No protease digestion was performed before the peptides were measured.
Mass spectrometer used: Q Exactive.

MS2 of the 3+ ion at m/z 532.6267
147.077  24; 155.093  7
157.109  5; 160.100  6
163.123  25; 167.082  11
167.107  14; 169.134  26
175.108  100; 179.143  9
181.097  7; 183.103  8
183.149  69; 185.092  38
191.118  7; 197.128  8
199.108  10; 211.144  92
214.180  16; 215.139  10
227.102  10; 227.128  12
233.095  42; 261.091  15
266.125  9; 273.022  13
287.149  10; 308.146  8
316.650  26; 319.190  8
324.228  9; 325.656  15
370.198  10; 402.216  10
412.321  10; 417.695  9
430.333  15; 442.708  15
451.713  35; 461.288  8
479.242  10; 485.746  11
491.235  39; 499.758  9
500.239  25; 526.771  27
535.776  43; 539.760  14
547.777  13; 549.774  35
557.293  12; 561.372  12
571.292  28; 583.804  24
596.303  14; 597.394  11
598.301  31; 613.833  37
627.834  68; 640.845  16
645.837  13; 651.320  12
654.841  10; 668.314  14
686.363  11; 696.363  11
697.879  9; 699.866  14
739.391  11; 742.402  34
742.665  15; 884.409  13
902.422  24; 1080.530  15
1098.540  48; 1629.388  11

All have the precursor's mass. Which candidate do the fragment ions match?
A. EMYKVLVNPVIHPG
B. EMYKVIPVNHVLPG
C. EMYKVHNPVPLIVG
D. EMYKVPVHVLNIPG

Which one? C, EMYKVHNPVPLIVG. Matched fragment ions of the b and y series: 2 for A, 2 for B, 11 for C and 2 for D.

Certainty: 99%
Fragment annotation: 175.108 y2; 1098.540 b9; 233.095 a2; 491.235 b8-H2O(2+); 549.774 b9(2+); 451.713 b7(2+); 598.301 b10(2+); 500.239 b8(2+); 902.422 b7; 261.091 b2; 442.708 b7-H2O(2+); 1080.530 b9-H2O; 884.409 b7-H2O; 645.837 b11-H2O(2+); 651.320 b5; 597.394 y6; 654.841 b11(2+); 324.228 int(PLI)